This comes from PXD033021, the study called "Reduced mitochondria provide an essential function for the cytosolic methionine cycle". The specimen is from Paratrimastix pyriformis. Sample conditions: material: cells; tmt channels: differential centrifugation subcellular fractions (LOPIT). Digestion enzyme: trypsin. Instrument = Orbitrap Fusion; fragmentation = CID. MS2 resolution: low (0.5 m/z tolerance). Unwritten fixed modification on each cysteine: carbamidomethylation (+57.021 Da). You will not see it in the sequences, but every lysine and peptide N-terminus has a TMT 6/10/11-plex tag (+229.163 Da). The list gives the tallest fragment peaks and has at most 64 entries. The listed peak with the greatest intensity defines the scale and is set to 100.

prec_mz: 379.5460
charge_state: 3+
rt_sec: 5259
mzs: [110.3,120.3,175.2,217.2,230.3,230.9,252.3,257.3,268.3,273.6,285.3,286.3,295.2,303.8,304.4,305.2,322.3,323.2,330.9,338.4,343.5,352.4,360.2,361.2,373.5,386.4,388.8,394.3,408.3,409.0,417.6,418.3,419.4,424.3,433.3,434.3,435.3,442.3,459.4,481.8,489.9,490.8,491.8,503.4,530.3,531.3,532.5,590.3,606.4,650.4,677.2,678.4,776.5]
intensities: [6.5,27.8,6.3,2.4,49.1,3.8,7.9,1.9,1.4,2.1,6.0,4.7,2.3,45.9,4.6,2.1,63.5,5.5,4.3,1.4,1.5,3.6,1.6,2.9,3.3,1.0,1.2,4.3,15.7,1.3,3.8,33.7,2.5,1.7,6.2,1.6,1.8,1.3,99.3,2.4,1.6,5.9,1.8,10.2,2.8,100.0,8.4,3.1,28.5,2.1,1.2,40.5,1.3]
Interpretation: MGIFHFR (0.99)
Explained intensity: 85%
Source protein: V-type proton ATPase subunit a (PAPYR_10425, A0ABQ8U8U1)
Location: 40-46
Protein's organism: Paratrimastix pyriformis
Ion assignments: b3 (531.3) | y3 (459.4) | y2 (322.3) | y3 2+ (230.3) | y4 2+ (303.8) | b4 (678.4) | b2 (418.3) | y4 (606.4) | F immonium (120.3) | b5 2+ (408.3) | a3 (503.4) | b3 M+1 (532.5) | H immonium (110.3) | y1 (175.2) | b4-H2O 2+ (330.9) | b1 (361.2) | b2 M+1 (419.4) | b6 2+ (481.8) | y6 (776.5)